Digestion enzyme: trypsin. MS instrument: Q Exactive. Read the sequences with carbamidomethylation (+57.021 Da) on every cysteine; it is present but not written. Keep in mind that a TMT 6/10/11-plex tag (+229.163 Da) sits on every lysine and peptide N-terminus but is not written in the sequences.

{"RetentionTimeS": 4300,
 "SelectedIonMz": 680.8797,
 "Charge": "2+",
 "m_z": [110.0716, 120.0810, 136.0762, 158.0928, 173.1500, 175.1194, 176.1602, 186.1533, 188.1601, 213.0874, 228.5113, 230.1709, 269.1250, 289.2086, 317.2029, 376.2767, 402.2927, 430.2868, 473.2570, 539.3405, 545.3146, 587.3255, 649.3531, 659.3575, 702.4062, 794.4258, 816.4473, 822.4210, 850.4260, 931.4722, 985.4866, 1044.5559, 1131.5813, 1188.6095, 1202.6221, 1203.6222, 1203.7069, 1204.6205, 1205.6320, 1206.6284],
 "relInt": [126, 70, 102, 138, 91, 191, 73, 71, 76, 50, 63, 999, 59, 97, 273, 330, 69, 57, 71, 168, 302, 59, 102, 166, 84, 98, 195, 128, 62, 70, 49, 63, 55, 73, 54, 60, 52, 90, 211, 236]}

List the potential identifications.
- SIDNYYK: 99%

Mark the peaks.
136.0762 (imm Y), 230.1709 (tag ion), 289.2086 (a1), 317.2029 (b1), 376.2767 (y1), 402.2927 (a2), 430.2868 (b2), 539.3405 (y2), 545.3146 (b3), 659.3575 (b4), 702.4062 (y3), 794.4258 (a5), 816.4473 (y4), 822.4210 (b5), 931.4722 (y5), 985.4866 (b6), 1044.5559 (y6)

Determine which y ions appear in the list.
y1, y2, y3, y4, y5 and y6.

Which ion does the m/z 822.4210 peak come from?
The ion b5 accounts for m/z 822.4210: the first 5 residues (SIDNY), charge 1+.